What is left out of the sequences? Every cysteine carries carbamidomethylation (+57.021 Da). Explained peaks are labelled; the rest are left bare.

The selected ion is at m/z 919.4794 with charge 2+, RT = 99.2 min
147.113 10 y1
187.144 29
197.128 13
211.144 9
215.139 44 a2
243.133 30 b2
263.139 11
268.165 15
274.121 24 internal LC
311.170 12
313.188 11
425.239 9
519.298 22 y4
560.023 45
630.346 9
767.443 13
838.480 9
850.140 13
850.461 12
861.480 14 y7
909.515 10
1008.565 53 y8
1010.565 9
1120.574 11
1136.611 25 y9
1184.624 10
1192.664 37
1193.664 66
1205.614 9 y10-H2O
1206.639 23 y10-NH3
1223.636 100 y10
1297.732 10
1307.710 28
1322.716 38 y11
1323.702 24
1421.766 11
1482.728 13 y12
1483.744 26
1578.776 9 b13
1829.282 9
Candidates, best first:
* EILCVSQFTLQCVLK, 99%
Chemical formula: C81H136N20O24S2
Matched intensity: 47%
Organism: Homo sapiens

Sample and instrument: Sample: Homo sapiens. Tandem mass spectra were obtained by HCD.